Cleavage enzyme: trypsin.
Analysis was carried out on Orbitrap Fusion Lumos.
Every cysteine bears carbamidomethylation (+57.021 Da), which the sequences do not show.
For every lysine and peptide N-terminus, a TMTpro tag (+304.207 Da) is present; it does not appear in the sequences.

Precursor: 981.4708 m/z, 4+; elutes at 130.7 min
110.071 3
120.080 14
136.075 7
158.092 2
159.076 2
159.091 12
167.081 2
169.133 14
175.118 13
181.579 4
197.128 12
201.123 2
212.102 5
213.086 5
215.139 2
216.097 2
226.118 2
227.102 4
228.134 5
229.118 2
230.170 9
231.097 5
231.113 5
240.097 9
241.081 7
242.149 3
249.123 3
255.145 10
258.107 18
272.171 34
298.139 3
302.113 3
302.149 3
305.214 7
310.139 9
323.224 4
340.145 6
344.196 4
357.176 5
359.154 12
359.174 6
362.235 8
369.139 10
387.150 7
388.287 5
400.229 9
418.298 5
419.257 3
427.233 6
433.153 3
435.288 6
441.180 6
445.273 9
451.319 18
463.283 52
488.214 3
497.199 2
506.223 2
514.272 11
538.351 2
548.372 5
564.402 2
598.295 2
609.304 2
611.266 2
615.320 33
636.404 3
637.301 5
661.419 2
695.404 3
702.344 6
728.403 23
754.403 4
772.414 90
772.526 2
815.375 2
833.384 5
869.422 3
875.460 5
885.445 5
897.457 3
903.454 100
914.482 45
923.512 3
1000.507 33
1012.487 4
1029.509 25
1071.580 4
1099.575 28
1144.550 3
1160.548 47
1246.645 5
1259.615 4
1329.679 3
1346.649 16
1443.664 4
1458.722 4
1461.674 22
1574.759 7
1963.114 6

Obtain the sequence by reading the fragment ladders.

Precursor at m/z 981.4708 and 4+, hence neutral mass 3921.854 Da.

y ladder from the C-terminus, baseline water + proton = 19.018:
y1 175.118: +156.100 = R
y2 272.171: +97.053 = P
y3 400.229: +128.058 = Q
y4 514.272: +114.043 = N
y5 615.320: +101.048 = T
y6 728.403: +113.083 = L/I
y7 914.482: +186.079 = W
y8 1029.509: +115.027 = D
y9 1160.548: +131.039 = M
y10 1259.615: +99.067 = V
y11 1346.649: +87.034 = S
y12 1461.674: +115.025 = D
y13 1574.759: +113.085 = L/I
Spacing between the final y ion and MH+: 2348.10 = a gap of unknown composition

b series, reading in from the N-terminus, initial value a proton (1.007):
b1 362.235: +361.228 = G with the terminal +304.21
b2 463.283: +101.048 = T
b ion 772.414: +309.131 = a gap of unknown composition
b ion 903.454: +131.040 = M
b ion 1000.507: +97.053 = P
b ion 1099.575: +99.068 = V
b ion 1246.645: +147.070 = F

Joining the ladders at b 1246.645 and y 1574.759: 1102.46 = a gap of unknown composition

Result: GT[gap 309.131]MPVF[gap 1102.46]LDSVMDWLTNQPR, incomplete where a mass is shown. Read L as L or I.

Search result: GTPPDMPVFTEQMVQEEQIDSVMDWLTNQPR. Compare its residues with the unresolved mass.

309.131 = PPD (calculated 309.132)
1102.46 = TEQMVQEEQ (calculated 1102.460)
The whole peptide comes to 3921.855 Da, against 3921.854 measured.

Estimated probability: 0.99
Fragment annotation: 903.454 = b6, 772.414 = b5, 463.283 = b2, 1160.548 = y9, 914.482 = y7, 272.171 = y2, 615.320 = y5, 1000.507 = b7, 1099.575 = b8, 1029.509 = y8, 728.403 = y6, 1461.674 = y12, 258.107 = internal EQ, 1346.649 = y11, 120.080 = imm. F, 169.133 = internal PV-CO, 175.118 = y1, 359.154 = internal TEQ, 159.091 = imm. W, 197.128 = internal PV, 514.272 = y4, 255.145 = y2-NH3, 369.139 = internal QEE-H2O, 445.273 = b2-H2O, 400.229 = y3, 240.097 = internal EQ-H2O, 310.139 = internal PPD, 362.235 = b1, 305.214 = intact tag, 387.150 = internal QEE, 1574.759 = y13, 702.344 = internal PVFTEQ, 441.180 = internal PPDM, 435.288 = a2, 359.174 = internal QMV, 228.134 = internal VQ, 1246.645 = b9, 357.176 = internal VQE, 875.460 = a6, 637.301 = internal PPDMPV, 213.086 = internal PD, 885.445 = b6-H2O, 231.097 = internal TE, 1259.615 = y10, 344.196 = internal PVF, 1012.487 = y8-NH3, 754.403 = b5-H2O, 1443.664 = y12-H2O, 1071.580 = a8, 1458.722 = b11-H2O, 249.123 = y4-NH3^2+, 488.214 = internal EQMV, 302.113 = internal DW, 1329.679 = b10-H2O, 433.153 = internal MDW, 897.457 = y7-NH3, 242.149 = internal QI, 229.118 = internal ID, 598.295 = y5-NH3, 201.123 = internal ID-CO, 215.139 = internal LT, 506.223 = internal FTEQ, 226.118 = internal QP, 216.097 = internal TN, 158.092 = y1-NH3